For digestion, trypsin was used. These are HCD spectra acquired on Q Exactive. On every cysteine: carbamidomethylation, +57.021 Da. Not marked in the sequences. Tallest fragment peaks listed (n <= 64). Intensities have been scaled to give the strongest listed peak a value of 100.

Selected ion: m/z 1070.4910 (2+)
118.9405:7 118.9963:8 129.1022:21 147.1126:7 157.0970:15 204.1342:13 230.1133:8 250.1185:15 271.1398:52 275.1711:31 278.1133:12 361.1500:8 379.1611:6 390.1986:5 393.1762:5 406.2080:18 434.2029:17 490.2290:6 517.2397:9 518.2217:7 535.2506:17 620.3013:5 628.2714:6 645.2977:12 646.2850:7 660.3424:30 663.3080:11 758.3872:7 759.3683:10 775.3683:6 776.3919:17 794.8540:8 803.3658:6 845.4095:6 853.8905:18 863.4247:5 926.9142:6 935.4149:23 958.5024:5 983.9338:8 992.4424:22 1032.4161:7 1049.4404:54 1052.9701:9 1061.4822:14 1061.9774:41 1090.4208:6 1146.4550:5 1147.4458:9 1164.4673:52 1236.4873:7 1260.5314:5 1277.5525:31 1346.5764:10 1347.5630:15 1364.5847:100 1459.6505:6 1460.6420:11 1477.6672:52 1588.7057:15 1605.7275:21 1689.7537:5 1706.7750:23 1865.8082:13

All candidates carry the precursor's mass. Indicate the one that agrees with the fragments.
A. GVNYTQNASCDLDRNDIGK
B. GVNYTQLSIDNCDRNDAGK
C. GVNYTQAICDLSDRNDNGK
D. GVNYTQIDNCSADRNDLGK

It is B, GVNYTQLSIDNCDRNDAGK. Matches (b and y ions) = 14 for A, 24 for B, 14 for C and 16 for D.

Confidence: 99%
What each peak is:
129.1022 → a2
147.1126 → y1
157.0970 → b2
204.1342 → y2
230.1133 → int(TQ)
250.1185 → int(NY-CO)
271.1398 → b3
275.1711 → y3
278.1133 → int(NY)
361.1500 → int(NYT-H2O)
379.1611 → int(NYT)
390.1986 → y4
393.1762 → int(YTQ)
406.2080 → a4
434.2029 → b4
517.2397 → b5-H2O
518.2217 → b5-NH3
535.2506 → b5
645.2977 → b6-H2O
646.2850 → b6-NH3
660.3424 → y6
663.3080 → b6
758.3872 → b7-H2O
759.3683 → b7-NH3
775.3683 → y7
776.3919 → b7
794.8540 → y14-NH3²⁺
803.3658 → y14²⁺
845.4095 → b8-H2O
853.8905 → y15²⁺
863.4247 → b8
926.9142 → y16-NH3²⁺
958.5024 → b9-H2O
983.9338 → y17-NH3²⁺
992.4424 → y17²⁺
1032.4161 → y9-NH3
1049.4404 → y9
1061.4822 → p-H2O²⁺
1061.9774 → p-NH3²⁺
1146.4550 → y10-H2O
1147.4458 → y10-NH3
1164.4673 → y10
1260.5314 → y11-NH3
1277.5525 → y11
1346.5764 → y12-H2O
1347.5630 → y12-NH3
1364.5847 → y12
1459.6505 → y13-H2O
1460.6420 → y13-NH3
1477.6672 → y13
1588.7057 → y14-NH3
1605.7275 → y14
1689.7537 → y15-NH3
1706.7750 → y15
1865.8082 → b16